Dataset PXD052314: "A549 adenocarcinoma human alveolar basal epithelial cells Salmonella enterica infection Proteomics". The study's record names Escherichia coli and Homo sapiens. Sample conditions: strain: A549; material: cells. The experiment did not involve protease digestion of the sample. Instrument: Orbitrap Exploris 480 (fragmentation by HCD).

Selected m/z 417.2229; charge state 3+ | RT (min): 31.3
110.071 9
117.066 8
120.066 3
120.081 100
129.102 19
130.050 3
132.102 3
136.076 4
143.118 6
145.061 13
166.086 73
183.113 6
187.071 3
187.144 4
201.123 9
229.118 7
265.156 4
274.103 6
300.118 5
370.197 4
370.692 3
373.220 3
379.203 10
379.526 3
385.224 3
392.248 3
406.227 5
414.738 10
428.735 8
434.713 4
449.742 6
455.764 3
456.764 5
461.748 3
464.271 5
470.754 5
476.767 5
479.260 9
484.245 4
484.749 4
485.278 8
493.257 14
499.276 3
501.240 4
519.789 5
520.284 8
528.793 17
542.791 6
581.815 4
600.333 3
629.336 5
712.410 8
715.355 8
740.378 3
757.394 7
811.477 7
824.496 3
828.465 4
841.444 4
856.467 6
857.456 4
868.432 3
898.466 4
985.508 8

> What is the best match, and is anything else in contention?
SGEARKQVEVF
Est. probability: 99%
Also possible: -

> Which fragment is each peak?
y1 (166.09), y2 (265.16), y10++ (581.82), b2 (145.06), b3 (274.10), b5 (501.24), b6 (629.34), b7 (757.39), b7++ (379.20), b8 (856.47), b8++ (428.74), b9 (985.51), b10++ (542.79), b7-H2O++ (370.20), b7-NH3++ (370.69), a2 (117.07), a8 (828.47), internal-GE (187.07), internal-VE-CO (201.12), internal-VE (229.12), imm F (120.08)